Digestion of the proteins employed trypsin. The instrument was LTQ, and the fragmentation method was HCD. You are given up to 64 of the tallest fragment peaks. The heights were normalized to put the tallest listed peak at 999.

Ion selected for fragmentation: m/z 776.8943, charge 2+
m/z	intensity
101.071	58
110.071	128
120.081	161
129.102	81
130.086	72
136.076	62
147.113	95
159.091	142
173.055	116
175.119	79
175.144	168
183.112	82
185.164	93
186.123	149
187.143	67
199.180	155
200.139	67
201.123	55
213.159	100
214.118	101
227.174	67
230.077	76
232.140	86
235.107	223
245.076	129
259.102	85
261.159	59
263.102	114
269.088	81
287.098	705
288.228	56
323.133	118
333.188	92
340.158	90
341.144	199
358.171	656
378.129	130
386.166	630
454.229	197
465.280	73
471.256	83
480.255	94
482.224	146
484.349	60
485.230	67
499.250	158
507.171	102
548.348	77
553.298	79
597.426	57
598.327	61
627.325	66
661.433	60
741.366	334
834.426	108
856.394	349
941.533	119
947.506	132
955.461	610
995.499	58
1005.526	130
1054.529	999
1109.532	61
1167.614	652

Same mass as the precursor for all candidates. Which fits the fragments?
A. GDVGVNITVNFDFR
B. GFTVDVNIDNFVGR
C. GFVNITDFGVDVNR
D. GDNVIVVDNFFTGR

The answer is D. Tally of matched b and y ions: 2 for A, 2 for B, 1 for C and 14 for D.

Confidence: 99%
Peaks accounted for:
m/z 1054.53: y9
m/z 287.10: b3
m/z 358.17: a4
m/z 1167.61: y10
m/z 386.17: b4
m/z 955.46: y8
m/z 856.39: y7
m/z 741.37: y6
m/z 120.08: imm(F)
m/z 499.25: b5
m/z 186.12: int NV-CO
m/z 482.22: b5-NH3
m/z 173.06: b2
m/z 214.12: int NV
m/z 213.16: int VI
m/z 480.26: y4
m/z 185.16: int VI-CO
m/z 333.19: y3
m/z 232.14: y2
m/z 259.10: a3
m/z 471.26: a5
m/z 269.09: b3-H2O
m/z 175.12: y1
m/z 230.08: int DN
m/z 627.33: y5